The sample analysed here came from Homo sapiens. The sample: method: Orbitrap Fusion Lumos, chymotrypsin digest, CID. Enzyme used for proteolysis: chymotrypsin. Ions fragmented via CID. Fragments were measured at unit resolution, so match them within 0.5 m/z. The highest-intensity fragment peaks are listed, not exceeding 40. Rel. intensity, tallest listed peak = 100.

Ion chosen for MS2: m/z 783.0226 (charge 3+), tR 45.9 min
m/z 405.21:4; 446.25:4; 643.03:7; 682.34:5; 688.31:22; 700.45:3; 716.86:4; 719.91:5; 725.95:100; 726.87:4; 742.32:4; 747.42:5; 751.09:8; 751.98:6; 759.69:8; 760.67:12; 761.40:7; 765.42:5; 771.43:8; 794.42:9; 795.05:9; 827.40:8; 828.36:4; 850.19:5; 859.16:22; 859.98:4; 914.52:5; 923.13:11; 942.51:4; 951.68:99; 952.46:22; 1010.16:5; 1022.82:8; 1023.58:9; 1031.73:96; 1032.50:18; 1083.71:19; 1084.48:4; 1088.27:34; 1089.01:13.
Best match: ATLC(+57.02)GQESTDTERAPGKDTFY 99%
Molecular formula: C98H151N27O38S; Mass error: +1.1 ppm; Intensity explained: 57%; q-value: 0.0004; Protein match: Mannan-binding lectin serine protease 2 (MASP2, O00187); Position in protein: 87-107; Taxon: Homo sapiens; Neutral mass: 2346.046 Da; Order not shown by the fragments: A1-T2, T11-A14, P15-T19
Identified fragments: 446.25 b4, 643.03 y11²⁺, 688.31 y18³⁺, 700.45 y12²⁺, 751.09 y13²⁺, 794.42 y14²⁺, 827.40 y7, 828.36 y7 13C, 859.16 y15²⁺, 923.13 y16²⁺, 951.68 y17²⁺, 1010.16 b19²⁺, 1022.82 y18-H2O²⁺ or y18-NH3²⁺, 1031.73 y18²⁺, 1083.71 b20²⁺, 1088.27 y19²⁺